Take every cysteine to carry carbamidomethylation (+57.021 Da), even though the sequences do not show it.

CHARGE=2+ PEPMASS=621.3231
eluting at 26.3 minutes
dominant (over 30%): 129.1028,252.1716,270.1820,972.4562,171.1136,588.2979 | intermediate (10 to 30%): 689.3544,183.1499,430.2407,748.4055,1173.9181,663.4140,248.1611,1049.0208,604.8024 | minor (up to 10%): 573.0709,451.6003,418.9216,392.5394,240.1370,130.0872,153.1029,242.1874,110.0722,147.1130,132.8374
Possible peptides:
  [Acetyl]-KVPADTPQDTK (0.99)
Modified residues: acetylation on the N-terminus
Elemental formula: C53H88N14O20
Mass error: +1.4 ppm
Intensity explained: 78%
Backbone bonds with an ion: 6 of 10
Protein: Dynein axonemal assembly factor 8 (DNAAF8, Q8IYS4)
Taxon: Homo sapiens
Order taken from the database: P3-D5, P7-D9
Fragment matches: y1 = 147.1130 | y2 = 248.1611 | y5 = 588.2979 | y6 = 689.3544 | y9 = 972.4562 | b1 = 171.1136 | b2 = 270.1820 | y1-H2O = 129.1028 | y1-NH3 = 130.0872 | b2-H2O = 252.1716 | a2 = 242.1874

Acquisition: The sample was taken from Homo sapiens. Protein cleavage by trypsin. MS/MS fragmentation: HCD.